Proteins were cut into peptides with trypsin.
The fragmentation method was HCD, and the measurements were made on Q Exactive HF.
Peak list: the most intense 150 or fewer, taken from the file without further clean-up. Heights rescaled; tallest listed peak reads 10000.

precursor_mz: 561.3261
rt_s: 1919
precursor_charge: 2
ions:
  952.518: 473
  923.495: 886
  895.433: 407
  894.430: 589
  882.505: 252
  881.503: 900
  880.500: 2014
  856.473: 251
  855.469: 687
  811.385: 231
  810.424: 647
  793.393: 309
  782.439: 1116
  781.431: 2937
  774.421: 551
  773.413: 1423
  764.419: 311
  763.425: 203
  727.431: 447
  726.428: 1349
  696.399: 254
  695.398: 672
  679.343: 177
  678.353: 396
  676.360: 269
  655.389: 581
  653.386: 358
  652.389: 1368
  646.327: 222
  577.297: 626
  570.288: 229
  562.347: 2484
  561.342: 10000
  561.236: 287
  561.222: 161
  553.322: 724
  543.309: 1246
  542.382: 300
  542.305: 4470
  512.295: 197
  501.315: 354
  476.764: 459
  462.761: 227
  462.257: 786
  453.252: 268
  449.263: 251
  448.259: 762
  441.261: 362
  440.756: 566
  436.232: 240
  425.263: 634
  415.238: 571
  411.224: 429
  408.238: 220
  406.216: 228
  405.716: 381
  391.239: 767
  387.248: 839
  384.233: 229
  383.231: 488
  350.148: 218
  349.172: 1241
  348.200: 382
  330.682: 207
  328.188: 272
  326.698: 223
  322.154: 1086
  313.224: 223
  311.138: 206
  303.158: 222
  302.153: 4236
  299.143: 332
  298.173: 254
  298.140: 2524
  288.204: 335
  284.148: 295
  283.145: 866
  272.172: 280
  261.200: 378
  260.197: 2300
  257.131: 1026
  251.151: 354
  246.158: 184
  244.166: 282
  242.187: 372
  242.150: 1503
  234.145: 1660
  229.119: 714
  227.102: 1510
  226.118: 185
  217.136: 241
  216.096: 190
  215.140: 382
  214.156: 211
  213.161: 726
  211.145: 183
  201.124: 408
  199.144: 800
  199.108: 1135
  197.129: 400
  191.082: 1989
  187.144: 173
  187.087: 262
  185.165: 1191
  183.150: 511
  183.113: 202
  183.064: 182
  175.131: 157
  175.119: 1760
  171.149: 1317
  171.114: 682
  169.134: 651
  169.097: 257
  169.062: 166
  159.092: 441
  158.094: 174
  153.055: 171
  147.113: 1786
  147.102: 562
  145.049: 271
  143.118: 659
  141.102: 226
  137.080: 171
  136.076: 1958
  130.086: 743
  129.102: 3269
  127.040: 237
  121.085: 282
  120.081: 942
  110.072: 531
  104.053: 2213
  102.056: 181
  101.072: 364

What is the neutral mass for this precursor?
Evaluating 2 × (m/z − 1.00728) gives 1120.638 Da.

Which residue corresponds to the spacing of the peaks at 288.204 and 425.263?
A gap of 137.059 fits histidine (H), residue mass 137.059.

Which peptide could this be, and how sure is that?
AGIVEVQHLR (high)

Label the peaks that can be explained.
175.119 -> y_1 +R, 288.204 -> y_2 +L, 425.263 -> y_3 +H, 553.322 -> y_4 +Q, 652.389 -> y_5 +V, 326.698 -> y_5(2+), 781.431 -> y_6 +E, 880.500 -> y_7 +V, 440.756 -> y_7(2+), 242.150 -> b_3 +AGI, 158.094 -> y_1-NH3, 408.238 -> y_3-NH3, 763.425 -> y_6-H2O, 101.072 -> a_2, 214.156 -> a_3, 102.056 -> E immonium, 110.072 -> H immonium, 441.261 -> y_7(2+)+i, 653.386 -> y_5+i, 782.439 -> y_6+i, 881.503 -> y_7+i, 882.505 -> y_7+2i

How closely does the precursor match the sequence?
The error is +2.1 ppm, given a calculated m/z of 561.3249.

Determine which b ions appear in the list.
b3.

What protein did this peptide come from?
EF-hand domain-containing protein (CHLRE_16g693204v5, A0A2K3CSE6), residues 819 to 828.